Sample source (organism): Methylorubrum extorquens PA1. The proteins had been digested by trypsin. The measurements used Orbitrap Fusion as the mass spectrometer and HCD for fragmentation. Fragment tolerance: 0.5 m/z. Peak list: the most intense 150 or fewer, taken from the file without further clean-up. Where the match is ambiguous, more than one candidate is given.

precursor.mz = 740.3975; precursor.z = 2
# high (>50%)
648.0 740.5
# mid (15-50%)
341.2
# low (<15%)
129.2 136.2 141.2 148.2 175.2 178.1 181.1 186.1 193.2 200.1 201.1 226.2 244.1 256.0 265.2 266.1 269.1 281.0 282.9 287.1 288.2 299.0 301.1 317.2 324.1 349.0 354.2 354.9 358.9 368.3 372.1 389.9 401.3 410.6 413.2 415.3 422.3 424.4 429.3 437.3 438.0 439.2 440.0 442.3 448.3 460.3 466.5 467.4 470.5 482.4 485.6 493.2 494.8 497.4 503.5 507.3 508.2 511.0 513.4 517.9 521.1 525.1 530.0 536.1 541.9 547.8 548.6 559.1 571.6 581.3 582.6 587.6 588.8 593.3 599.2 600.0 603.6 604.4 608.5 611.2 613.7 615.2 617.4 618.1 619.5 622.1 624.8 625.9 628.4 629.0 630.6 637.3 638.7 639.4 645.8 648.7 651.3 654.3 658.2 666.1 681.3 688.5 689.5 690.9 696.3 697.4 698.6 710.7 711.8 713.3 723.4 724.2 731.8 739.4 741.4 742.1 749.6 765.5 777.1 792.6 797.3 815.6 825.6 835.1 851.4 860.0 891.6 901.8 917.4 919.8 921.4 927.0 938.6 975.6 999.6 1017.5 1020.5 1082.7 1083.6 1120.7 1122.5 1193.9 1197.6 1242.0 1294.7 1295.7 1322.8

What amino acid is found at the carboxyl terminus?
Arginine, written R.

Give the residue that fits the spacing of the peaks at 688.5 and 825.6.
Delta = 137.1; match: histidine (H) (residue mass 137.1).

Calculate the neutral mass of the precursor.
1478.780 Da = 2 × (m/z − 1.00728).

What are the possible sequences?
GKPDGSLHEVTALR
Probability: 99%
Alternatives: nothing close

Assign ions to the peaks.
175.2 → y1
460.3 → y4
688.5 → y6
825.6 → y7
938.6 → y8
1082.7 → y10
541.9 → y10^2
1197.6 → y11
1294.7 → y12
648.0 → y12^2
186.1 → b2
792.6 → b8
1020.5 → b10
341.2 → y3-18
637.3 → b7-18
731.8 → parent-18^2
689.5 → y6 iso1
1295.7 → y12 iso1

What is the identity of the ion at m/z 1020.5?
The signal at m/z 1020.5 corresponds to b10, namely the first 10 residues (GKPDGSLHEV), charge 1+.

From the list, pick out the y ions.
y1, y4, y6, y7, y8, y10, y11 and y12.

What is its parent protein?
Acetyl-CoA C-acetyltransferase (KEC54_17890, A0AAX3WCM6), residues 17 to 30 (other genes whose proteins hold it: 1).

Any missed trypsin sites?
None were missed.